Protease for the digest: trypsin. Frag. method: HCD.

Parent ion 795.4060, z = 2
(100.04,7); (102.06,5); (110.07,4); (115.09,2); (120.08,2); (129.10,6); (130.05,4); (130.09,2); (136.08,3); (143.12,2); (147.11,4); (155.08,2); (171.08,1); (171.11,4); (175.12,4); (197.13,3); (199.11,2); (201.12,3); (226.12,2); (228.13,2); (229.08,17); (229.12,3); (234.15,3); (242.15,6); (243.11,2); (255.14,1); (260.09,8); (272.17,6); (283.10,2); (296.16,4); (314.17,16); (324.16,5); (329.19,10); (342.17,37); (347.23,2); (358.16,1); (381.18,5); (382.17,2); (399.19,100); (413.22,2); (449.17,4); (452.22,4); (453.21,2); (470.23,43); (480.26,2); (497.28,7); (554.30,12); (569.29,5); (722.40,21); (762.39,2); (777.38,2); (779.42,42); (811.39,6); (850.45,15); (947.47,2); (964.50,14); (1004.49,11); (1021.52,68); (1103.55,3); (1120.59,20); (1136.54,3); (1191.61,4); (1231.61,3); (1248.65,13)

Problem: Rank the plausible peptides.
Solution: [Acetyl]-GEIGAVGNAGPAGPAGPR [99%]

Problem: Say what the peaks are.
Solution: 175.12 (y1); 272.17 (y2); 329.19 (y3); 497.28 (y5); 554.30 (y6); 722.40 (y8); 779.42 (y9); 850.45 (y10); 964.50 (y11); 1021.52 (y12); 1120.59 (y13); 1248.65 (y15); 100.04 (b1); 229.08 (b2); 342.17 (b3); 399.19 (b4); 470.23 (b5); 569.29 (b6); 811.39 (b9); 255.14 (y2-NH3); 480.26 (y5-NH3); 762.39 (y9-NH3); 1004.49 (y12-NH3); 1103.55 (y13-NH3); 324.16 (b3-H2O); 381.18 (b4-H2O); 452.22 (b5-H2O); 314.17 (a3); 143.12 (int IG-CO); 155.08 (int GP); 171.11 (int IG); 226.12 (int AGP); 228.13 (int GAV); 242.15 (int IGA); 243.11 (int GNA); 102.06 (Imm-E)

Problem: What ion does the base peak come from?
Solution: The peak at m/z 399.19 belongs to b4, i.e. the first 4 residues (GEIG), charge 1+.

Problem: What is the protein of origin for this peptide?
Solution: Collagen alpha-2(I) chain (COL1A2, P08123), residues 265 to 282.

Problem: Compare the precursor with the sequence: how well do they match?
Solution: Error in ppm: +1.1 (calculated m/z 795.4052).

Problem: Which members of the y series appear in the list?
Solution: y1, y2, y3, y5, y6, y8, y9, y10, y11, y12, y13 and y15.